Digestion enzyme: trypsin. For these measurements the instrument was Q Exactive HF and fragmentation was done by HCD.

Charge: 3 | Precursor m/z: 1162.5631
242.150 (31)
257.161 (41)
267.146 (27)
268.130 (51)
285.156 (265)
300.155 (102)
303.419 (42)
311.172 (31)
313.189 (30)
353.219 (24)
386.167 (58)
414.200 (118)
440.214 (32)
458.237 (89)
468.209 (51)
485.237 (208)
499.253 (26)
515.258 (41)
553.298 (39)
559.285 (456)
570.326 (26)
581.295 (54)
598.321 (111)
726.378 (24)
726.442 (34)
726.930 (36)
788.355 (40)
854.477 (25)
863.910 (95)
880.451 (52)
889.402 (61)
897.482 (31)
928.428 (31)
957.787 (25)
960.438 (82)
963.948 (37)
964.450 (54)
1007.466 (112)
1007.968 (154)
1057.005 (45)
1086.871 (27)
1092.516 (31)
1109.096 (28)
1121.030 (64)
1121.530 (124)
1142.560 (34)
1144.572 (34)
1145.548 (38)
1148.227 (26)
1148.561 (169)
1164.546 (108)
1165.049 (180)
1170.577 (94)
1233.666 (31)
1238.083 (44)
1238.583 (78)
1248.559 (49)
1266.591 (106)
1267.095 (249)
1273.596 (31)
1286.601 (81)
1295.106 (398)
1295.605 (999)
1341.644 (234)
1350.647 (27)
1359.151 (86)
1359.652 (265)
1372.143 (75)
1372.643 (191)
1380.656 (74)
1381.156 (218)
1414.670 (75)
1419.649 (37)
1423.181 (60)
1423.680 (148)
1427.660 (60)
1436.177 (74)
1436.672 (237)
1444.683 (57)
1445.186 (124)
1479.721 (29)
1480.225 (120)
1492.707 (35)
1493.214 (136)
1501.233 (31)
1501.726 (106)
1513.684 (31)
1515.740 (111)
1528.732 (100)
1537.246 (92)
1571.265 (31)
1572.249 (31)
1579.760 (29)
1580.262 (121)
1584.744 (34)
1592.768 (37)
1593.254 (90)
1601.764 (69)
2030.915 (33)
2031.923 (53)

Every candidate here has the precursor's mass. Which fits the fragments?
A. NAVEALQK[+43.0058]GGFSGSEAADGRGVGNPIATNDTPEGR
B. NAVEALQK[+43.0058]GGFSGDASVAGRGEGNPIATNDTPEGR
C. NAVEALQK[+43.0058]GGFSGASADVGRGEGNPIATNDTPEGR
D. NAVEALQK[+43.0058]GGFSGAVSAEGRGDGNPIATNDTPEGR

NAVEALQK[+43.0058]GGFSGAVSAEGRGDGNPIATNDTPEGR, candidate D.

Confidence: fairly confident
Labelled peaks: {"internal-LQ": 242.150, "a3": 257.161, "b3-H2O": 267.146, "b3-NH3": 268.130, "b3": 285.156, "internal-AVE": 300.155, "internal-ALQ": 313.189, "y7-NH3^2+": 386.167, "b4": 414.200, "y4": 458.237, "b5-NH3": 468.209, "b5": 485.237, "y5": 559.285, "a6": 570.326, "b6-NH3": 581.295, "b6": 598.321, "b7": 726.378, "y7": 788.355, "y17^2+": 863.910, "y8": 889.402, "b8": 897.482, "y18^2+": 928.428, "y9": 960.438, "y19^2+": 963.948, "y19^2+ M+1": 964.450, "y20^2+": 1007.466, "y20^2+ M+1": 1007.968, "y21^2+": 1057.005, "y22^2+": 1092.516, "y23^2+": 1121.030, "y23^2+ M+1": 1121.530, "y24^2+": 1164.546, "y24^2+ M+1": 1165.049, "y11": 1170.577, "y25^2+": 1238.083, "y25^2+ M+1": 1238.583, "y26^2+": 1266.591, "y26^2+ M+1": 1267.095, "y27-NH3^2+": 1286.601, "y27^2+": 1295.106, "y27^2+ M+1": 1295.605, "y13": 1341.644, "y28-NH3^2+": 1372.143, "y28-NH3^2+ M+1": 1372.643, "y28^2+": 1380.656, "y28^2+ M+1": 1381.156, "y29-NH3^2+": 1436.177, "y29-NH3^2+ M+1": 1436.672, "y29^2+": 1444.683, "y29^2+ M+1": 1445.186, "y30-NH3^2+": 1492.707, "y30^2+": 1501.233, "y30^2+ M+1": 1501.726, "y15": 1513.684}